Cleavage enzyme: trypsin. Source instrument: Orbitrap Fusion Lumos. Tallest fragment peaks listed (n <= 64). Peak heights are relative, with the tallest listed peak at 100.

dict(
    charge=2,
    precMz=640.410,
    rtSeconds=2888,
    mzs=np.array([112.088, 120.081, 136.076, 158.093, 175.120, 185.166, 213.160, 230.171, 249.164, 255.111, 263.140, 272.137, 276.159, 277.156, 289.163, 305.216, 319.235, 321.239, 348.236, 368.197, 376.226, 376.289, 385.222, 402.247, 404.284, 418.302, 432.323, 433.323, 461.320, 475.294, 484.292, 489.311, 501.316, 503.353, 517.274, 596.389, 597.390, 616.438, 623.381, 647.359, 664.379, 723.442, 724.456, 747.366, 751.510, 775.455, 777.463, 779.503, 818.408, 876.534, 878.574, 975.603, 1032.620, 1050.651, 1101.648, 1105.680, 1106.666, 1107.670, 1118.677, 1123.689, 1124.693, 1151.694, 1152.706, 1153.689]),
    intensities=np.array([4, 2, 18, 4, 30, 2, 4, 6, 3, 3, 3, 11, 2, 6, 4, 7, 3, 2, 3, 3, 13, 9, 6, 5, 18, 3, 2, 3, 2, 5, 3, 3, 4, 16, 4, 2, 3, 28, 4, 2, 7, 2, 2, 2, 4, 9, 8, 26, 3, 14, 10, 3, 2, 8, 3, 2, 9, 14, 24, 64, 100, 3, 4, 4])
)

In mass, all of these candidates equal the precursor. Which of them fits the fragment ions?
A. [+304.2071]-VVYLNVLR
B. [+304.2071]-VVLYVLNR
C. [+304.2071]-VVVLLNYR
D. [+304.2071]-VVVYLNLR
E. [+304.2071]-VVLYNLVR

Answer B: [+304.2071]-VVLYVLNR.

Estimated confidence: high, 99%
Identified fragments: 112.088 is imm R-NH3, 136.076 is imm Y, 158.093 is y1-NH3+, 175.120 is y1+, 272.137 is y2-NH3+, 289.163 is y2+, 305.216 is cleaved tag, 376.226 is VLY internal, 376.289 is a1+, 385.222 is y3-NH3+, 402.247 is y3+, 404.284 is b1+, 475.294 is VLYV internal, 484.292 is y4-NH3+, 489.311 is LYVL internal, 501.316 is y4+, 503.353 is b2+, 616.438 is b3+, 647.359 is y5-NH3+, 664.379 is y5+, 751.510 is a4+, 777.463 is y6+, 779.503 is b4+, 876.534 is y7+, 878.574 is b5+